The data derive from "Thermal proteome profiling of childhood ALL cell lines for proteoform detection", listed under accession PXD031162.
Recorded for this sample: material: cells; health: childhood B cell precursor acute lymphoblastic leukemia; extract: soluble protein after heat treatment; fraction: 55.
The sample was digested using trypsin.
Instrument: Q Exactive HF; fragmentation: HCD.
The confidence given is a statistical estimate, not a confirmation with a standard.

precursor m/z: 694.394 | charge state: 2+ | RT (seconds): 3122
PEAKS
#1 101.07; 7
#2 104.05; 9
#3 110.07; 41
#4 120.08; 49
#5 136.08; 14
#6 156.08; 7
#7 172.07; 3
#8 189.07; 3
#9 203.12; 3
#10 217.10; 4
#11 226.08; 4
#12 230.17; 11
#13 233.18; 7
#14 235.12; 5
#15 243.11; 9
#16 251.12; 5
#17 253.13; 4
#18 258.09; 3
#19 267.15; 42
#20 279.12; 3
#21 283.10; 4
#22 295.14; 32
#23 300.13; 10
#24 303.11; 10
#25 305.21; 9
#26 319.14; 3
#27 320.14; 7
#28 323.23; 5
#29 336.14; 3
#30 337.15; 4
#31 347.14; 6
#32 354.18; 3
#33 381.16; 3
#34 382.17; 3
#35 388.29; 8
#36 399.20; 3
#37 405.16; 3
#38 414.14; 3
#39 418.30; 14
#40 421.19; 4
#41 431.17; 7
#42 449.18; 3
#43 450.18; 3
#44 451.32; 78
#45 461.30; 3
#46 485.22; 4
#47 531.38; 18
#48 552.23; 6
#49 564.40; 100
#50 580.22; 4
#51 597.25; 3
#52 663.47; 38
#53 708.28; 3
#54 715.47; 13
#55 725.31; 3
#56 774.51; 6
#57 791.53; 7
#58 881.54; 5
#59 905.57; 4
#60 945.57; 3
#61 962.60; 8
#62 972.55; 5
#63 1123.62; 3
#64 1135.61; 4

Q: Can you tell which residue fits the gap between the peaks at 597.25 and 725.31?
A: Between the peaks lies a gap of 128.06, matching glutamine (Q), for which the residue mass is 128.06.

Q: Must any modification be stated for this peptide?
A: Yes, the peptide bears a TMTpro tag on K9.

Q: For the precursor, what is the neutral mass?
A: Neutral mass = 2 × (m/z − 1.00728) = 1386.773 Da.

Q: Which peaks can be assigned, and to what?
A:
101.07 → imm(Q)
104.05 → imm(M)
120.08 → imm(F)
172.07 → int(GN)
189.07 → int(MG)
243.11 → int(NQ)
251.12 → int(FM-CO)
267.15 → a2
279.12 → int(FM)
295.14 → b2
300.13 → int(GNQ)
303.11 → int(MGN)
305.21 → whole tag
336.14 → int(FMG)
399.20 → int(GNQV)
431.17 → int(MGNQ)
450.18 → int(FMGN)
451.32 → y1
564.40 → y2
580.22 → b5-NH3
597.25 → b5
663.47 → y3
708.28 → b6-NH3
725.31 → b6
774.51 → y4-NH3
791.53 → y4
905.57 → y5
945.57 → y6-NH3
962.60 → y6

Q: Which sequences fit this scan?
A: FFMGNQVLK(tmtpro)
Match confidence: near certain, 99%
Could also be: -

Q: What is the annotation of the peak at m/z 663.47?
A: The signal at m/z 663.47 is annotated y3: the last 3 residues (VLK), charge 1+.

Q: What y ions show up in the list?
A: y1, y2, y3, y4, y5 and y6.

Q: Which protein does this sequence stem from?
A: X-ray repair cross-complementing protein 5 (XRCC5, P13010), residues 355 to 363.

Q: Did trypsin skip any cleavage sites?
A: None present.